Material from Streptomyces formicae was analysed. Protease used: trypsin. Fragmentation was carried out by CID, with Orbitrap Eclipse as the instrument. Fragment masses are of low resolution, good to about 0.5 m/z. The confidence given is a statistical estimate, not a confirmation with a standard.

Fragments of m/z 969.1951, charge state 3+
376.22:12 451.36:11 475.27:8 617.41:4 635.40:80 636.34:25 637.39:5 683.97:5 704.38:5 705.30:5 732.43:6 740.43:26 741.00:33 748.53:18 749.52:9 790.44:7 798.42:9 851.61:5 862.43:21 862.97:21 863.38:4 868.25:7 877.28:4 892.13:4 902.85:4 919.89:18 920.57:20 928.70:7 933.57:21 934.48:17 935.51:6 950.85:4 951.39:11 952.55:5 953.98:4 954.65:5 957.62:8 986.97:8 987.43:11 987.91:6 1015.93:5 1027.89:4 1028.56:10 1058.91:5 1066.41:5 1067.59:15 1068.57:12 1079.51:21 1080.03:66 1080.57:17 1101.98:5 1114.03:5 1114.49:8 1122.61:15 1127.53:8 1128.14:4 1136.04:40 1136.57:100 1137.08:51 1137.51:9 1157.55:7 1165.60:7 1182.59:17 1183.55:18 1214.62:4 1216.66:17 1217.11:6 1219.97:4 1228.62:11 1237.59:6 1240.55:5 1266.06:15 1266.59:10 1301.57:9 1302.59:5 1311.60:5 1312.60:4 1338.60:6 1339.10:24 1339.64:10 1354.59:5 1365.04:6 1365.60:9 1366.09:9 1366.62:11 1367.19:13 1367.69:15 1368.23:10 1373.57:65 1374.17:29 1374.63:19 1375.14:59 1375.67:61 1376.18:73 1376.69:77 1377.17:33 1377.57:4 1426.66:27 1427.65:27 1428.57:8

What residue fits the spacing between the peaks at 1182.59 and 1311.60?
The gap equals 129.01 and corresponds to glutamate (E), which has a residue mass of 129.04.

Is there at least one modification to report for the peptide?
Affirmative: a TMTpro tag on the N-terminus, a TMTpro tag on K12 and a TMTpro tag on K18.

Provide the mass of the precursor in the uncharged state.
Computed: 2904.563 Da. Method: (m/z − 1.00728) × 3.

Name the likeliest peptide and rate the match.
1. [TMTpro]-AVTQFTDDEDNK[TMTpro]GQLPSK[TMTpro]	near certain, 99%

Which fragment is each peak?
b1 376.22, y1 451.36, b2 475.27, y3-H2O 617.41, y3 635.40, y3 isotope 636.34, b4 704.38, y8 2+ 740.43, y4 748.53, y4 isotope 749.52, y9 2+ 798.42, b5 851.61, y10 2+ 862.97, y11 2+ 919.89, y6 933.57, b12 2+ 987.43, b7 1067.59, b7 isotope 1068.57, b14 2+ 1080.03, b15 2+ 1136.57, b8 1182.59, b17 2+ 1228.62, y17 2+ 1266.06, b9 1311.60, b9 isotope 1312.60, y7 1366.09, b10 1426.66, b10 isotope 1427.65

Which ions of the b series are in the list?
b1, b2, b4, b5, b7, b8, b9, b10, b12, b14, b15 and b17.